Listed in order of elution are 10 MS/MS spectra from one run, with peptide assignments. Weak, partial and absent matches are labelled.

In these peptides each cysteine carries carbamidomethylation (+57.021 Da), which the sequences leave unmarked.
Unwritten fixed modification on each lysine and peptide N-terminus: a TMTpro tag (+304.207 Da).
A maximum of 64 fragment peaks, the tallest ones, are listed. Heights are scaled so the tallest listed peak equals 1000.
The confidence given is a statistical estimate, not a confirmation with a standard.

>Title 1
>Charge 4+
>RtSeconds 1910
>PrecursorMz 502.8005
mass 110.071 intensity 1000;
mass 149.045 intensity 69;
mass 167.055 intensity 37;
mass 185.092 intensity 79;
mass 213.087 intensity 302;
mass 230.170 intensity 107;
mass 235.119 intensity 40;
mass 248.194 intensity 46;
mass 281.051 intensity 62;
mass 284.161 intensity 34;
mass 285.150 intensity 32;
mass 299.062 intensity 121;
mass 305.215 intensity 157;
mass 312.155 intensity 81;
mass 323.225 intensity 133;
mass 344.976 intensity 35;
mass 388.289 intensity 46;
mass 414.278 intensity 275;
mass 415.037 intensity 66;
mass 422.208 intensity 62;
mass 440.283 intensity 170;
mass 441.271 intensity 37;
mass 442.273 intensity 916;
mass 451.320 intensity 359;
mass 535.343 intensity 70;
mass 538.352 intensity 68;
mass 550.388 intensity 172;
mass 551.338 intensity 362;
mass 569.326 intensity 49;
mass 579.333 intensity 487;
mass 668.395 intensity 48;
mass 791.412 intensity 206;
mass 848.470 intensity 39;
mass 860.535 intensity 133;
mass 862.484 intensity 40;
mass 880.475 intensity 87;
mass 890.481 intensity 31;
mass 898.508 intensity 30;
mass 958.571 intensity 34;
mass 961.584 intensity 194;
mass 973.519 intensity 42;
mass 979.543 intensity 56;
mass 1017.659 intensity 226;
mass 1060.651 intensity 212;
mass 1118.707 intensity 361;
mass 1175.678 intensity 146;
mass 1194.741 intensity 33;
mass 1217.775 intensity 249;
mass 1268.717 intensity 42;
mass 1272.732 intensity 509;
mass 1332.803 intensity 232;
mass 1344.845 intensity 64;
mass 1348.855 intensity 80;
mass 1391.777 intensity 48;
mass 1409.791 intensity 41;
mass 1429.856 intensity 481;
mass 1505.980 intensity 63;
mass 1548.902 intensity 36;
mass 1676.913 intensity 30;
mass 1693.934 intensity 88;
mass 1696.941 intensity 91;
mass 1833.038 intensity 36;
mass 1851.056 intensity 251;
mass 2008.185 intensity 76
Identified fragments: no assignments
Best candidate: not identified

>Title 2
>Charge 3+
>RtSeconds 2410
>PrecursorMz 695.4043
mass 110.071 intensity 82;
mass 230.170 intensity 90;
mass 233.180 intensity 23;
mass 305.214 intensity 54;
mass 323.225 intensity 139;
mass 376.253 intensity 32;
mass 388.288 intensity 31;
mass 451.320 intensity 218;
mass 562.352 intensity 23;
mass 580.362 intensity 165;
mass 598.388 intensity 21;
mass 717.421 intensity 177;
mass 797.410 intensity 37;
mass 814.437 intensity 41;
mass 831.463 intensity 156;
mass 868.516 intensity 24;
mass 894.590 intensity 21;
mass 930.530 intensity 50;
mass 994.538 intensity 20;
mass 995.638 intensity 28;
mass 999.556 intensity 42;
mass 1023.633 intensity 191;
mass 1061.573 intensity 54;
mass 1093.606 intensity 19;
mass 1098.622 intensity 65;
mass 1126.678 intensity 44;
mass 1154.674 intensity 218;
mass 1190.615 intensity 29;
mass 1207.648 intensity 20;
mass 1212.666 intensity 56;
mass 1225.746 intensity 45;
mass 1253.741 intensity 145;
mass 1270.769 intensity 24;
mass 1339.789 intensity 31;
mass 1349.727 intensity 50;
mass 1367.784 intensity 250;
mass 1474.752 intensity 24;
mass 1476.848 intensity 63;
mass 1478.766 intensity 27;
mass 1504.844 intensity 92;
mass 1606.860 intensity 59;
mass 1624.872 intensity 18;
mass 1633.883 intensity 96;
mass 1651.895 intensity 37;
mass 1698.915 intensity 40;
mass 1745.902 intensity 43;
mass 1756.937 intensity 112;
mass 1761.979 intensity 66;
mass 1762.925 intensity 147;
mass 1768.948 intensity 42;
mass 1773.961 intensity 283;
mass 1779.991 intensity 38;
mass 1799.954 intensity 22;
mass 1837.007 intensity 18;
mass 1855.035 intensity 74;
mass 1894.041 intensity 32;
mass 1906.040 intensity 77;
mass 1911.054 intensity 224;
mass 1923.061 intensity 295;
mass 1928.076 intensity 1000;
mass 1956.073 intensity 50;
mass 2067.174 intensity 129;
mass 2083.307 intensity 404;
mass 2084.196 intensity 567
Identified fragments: no assignments
Best candidate: no peptide assigned

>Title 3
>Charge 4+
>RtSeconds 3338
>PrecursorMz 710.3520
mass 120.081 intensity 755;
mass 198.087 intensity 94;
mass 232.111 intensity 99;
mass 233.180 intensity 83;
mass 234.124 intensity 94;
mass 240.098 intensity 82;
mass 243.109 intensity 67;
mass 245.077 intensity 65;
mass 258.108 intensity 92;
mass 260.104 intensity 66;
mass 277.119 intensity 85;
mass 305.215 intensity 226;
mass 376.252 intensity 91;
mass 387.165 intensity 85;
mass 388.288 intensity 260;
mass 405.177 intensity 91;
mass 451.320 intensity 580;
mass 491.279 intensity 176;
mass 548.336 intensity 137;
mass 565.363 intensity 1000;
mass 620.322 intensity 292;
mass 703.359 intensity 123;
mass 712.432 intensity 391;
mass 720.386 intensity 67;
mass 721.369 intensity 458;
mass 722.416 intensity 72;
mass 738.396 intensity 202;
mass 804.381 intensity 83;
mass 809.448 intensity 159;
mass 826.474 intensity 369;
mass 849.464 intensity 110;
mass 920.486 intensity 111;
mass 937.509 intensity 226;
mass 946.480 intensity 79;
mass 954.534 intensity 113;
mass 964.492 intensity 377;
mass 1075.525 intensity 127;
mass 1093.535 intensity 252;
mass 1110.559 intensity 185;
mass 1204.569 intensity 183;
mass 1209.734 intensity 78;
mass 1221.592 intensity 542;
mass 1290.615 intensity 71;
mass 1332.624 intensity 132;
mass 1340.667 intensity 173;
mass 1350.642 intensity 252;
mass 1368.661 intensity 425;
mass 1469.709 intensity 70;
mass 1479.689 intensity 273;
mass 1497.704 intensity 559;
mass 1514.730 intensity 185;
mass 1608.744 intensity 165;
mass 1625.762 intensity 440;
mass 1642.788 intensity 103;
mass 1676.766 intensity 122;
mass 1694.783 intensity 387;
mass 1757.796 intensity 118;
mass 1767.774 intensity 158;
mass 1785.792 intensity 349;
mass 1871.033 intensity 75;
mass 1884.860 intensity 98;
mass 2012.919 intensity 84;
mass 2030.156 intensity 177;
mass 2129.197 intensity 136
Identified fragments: no assignments
Best candidate: unassigned

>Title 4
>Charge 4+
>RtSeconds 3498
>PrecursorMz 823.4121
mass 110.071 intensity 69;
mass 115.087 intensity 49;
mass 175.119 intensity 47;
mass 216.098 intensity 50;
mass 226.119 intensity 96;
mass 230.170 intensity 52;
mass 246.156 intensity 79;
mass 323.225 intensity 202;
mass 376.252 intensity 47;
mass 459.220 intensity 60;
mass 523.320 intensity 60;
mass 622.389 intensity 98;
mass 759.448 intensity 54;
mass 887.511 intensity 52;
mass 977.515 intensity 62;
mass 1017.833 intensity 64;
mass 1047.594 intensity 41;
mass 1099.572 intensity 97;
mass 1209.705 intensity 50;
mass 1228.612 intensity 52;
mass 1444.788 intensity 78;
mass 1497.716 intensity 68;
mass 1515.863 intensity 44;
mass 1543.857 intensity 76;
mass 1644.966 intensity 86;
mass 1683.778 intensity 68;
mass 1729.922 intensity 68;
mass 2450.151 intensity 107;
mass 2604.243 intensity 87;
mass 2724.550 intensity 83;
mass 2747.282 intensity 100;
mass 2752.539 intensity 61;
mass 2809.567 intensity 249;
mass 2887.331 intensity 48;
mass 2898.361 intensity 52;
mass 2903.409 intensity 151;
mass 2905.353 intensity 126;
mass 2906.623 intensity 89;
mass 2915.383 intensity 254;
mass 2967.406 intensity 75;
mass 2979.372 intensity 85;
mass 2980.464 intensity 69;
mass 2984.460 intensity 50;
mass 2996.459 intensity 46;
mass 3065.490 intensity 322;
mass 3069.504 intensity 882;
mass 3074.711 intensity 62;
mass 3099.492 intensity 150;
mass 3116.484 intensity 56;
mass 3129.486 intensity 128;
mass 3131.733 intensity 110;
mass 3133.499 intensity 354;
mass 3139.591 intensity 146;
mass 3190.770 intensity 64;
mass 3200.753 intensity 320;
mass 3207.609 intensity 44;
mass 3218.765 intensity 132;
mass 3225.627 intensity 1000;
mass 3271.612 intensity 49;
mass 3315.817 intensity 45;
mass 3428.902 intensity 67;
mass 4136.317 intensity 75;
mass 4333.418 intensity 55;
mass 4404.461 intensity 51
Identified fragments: no assignments
Best candidate: unassigned

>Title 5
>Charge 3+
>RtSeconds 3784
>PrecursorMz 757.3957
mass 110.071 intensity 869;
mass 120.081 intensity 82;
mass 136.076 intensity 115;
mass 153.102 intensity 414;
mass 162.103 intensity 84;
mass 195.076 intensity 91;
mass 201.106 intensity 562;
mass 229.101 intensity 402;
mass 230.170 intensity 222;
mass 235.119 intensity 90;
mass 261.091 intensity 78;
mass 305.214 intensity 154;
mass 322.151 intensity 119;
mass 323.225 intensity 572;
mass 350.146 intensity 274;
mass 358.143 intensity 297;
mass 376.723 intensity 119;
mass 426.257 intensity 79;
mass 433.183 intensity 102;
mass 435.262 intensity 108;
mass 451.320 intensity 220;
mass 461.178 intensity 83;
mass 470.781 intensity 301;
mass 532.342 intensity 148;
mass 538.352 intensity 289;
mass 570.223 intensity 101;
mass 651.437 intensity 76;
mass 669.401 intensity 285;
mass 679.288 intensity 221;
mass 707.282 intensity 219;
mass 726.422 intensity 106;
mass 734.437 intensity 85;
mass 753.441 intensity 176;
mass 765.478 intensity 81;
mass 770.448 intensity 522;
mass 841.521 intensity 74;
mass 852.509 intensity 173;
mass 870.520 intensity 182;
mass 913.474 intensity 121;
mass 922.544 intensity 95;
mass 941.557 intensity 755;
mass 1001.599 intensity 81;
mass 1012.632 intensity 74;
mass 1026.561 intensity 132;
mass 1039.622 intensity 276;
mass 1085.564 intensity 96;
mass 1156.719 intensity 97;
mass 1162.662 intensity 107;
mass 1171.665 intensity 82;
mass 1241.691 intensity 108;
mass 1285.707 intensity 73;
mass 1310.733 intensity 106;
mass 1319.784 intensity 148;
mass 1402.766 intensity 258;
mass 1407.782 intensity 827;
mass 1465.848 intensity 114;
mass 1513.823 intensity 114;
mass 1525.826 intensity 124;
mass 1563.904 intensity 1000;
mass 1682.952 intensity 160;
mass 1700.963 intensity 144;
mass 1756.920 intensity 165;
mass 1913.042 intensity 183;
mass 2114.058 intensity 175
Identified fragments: no assignments
Best candidate: no confident match

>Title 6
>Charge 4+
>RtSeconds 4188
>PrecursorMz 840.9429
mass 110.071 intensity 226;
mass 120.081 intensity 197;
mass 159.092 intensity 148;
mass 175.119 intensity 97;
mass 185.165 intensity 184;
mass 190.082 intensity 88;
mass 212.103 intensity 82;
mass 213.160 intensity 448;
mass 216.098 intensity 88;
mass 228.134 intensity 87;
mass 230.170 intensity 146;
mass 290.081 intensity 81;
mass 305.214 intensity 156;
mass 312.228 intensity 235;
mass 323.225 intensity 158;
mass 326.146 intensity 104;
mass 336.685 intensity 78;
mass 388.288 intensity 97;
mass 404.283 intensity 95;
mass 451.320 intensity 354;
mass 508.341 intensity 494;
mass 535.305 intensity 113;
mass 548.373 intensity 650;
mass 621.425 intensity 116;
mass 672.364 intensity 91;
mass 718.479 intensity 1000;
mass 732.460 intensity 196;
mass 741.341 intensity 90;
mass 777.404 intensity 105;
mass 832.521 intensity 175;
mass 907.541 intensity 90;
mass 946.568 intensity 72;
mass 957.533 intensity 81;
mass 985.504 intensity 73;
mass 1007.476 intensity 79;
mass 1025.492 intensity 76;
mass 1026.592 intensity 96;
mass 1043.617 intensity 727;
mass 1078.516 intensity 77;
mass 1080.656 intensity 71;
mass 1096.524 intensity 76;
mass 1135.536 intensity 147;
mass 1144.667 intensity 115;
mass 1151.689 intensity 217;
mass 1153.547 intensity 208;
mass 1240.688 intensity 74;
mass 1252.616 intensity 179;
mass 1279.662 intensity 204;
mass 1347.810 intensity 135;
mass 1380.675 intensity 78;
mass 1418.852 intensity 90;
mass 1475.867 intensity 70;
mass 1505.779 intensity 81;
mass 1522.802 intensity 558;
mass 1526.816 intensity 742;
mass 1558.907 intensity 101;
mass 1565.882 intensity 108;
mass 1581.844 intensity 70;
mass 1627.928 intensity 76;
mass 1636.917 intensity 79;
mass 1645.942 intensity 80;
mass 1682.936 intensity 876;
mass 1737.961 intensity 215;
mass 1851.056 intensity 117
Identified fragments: no assignments
Best candidate: unassigned

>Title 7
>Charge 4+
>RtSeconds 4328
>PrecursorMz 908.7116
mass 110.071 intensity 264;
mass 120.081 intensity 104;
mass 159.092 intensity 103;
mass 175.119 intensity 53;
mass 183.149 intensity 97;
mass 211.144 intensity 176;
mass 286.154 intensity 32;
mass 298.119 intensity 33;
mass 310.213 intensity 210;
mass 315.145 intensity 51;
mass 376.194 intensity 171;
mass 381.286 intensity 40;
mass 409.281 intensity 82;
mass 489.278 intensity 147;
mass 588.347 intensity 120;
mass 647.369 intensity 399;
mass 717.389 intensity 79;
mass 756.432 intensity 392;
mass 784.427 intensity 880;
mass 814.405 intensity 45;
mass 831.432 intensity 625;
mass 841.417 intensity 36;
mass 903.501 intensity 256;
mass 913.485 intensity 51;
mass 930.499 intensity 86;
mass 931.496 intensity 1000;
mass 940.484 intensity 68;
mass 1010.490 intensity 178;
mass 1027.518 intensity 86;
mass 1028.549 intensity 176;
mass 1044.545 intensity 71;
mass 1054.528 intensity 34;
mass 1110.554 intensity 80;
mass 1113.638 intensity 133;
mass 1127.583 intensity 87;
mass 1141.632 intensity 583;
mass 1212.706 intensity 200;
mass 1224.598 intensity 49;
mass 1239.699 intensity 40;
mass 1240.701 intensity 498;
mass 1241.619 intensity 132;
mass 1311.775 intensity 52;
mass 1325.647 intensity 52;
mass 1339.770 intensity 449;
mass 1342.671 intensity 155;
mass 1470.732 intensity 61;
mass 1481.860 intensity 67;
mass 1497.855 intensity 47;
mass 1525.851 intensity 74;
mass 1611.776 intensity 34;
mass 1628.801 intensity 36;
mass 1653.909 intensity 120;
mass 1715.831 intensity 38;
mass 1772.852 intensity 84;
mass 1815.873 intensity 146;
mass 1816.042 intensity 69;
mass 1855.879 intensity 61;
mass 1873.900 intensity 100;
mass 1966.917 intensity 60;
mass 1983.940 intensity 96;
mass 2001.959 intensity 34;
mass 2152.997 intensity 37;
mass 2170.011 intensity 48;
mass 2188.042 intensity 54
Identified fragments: no assignments
Best candidate: no confident match

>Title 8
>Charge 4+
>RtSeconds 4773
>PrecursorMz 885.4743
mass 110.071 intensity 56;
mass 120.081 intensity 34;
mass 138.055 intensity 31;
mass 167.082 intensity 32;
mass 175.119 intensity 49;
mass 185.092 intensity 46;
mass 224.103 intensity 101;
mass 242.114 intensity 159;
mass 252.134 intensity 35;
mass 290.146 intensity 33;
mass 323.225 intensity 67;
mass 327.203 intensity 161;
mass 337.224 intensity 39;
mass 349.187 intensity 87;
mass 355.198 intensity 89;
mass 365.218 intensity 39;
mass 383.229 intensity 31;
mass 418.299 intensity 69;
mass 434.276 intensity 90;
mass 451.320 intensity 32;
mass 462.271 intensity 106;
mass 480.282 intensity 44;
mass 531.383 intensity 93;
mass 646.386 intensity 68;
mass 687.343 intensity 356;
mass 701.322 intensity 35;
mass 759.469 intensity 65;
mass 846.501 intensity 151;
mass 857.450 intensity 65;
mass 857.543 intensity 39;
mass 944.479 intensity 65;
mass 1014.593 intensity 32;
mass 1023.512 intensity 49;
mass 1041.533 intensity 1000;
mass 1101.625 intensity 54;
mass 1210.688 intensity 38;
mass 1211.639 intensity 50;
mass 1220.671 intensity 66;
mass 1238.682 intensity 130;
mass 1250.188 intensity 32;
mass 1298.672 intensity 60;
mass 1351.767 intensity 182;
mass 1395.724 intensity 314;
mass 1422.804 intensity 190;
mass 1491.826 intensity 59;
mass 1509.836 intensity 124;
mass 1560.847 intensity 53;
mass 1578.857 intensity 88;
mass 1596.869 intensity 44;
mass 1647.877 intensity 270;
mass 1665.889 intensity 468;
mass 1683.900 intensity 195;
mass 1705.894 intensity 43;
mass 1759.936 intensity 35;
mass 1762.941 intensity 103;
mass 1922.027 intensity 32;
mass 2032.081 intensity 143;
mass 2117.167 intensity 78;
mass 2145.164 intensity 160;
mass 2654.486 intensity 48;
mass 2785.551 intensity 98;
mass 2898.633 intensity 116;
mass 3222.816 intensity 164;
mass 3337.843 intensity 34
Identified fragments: no assignments
Best candidate: no reliable match

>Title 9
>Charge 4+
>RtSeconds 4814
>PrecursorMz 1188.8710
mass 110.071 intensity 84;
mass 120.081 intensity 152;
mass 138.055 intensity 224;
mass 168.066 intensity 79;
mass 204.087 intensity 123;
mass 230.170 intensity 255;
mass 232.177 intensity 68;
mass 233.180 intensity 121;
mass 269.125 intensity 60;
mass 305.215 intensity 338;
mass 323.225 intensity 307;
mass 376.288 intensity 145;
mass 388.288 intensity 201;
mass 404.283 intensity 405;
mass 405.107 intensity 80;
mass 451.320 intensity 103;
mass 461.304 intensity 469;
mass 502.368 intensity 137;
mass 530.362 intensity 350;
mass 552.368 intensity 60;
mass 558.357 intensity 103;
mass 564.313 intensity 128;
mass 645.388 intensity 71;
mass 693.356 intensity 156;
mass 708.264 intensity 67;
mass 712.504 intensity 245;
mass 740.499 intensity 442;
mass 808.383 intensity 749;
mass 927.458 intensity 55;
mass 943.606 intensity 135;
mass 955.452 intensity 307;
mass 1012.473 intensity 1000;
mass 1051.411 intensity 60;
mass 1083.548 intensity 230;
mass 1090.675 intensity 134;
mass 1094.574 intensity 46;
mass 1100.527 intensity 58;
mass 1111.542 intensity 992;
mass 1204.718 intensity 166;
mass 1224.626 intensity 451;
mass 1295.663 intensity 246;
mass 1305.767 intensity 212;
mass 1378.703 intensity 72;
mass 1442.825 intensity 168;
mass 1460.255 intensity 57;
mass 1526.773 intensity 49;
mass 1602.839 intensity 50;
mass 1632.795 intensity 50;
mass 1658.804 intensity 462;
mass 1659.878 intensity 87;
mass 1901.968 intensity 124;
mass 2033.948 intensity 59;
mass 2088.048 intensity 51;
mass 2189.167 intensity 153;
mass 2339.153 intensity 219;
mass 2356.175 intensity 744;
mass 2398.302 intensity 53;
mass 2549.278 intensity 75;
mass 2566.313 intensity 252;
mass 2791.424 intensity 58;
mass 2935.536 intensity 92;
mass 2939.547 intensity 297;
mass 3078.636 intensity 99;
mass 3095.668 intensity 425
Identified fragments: no assignments
Best candidate: unidentified

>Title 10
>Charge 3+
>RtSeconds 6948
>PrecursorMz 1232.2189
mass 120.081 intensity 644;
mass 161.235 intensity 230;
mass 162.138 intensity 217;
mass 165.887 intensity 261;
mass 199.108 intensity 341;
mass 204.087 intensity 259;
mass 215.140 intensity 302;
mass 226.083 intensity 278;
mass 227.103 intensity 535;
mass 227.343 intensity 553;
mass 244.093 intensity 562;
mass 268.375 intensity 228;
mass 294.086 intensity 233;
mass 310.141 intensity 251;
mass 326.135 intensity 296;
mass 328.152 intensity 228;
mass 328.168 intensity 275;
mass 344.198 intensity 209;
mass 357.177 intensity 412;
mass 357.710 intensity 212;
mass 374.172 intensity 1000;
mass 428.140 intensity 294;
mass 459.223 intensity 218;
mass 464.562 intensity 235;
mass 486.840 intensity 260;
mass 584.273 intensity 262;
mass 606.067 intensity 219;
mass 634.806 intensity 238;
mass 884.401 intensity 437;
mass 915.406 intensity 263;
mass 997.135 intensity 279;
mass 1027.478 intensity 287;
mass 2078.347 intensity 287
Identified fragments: no assignments
Best candidate: not identified

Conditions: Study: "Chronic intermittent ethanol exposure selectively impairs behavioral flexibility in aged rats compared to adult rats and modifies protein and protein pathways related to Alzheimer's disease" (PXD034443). The sample was obtained from Rattus norvegicus. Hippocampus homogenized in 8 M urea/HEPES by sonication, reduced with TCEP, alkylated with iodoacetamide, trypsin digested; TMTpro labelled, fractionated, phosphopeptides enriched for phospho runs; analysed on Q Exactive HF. Sample details: material: hippocampus; time: young adult (8 weeks old at start); tmt mix: ethanol gavage and water gavage rats; fraction: 13. For digestion, trypsin was used. The measurements were made on Q Exactive HF.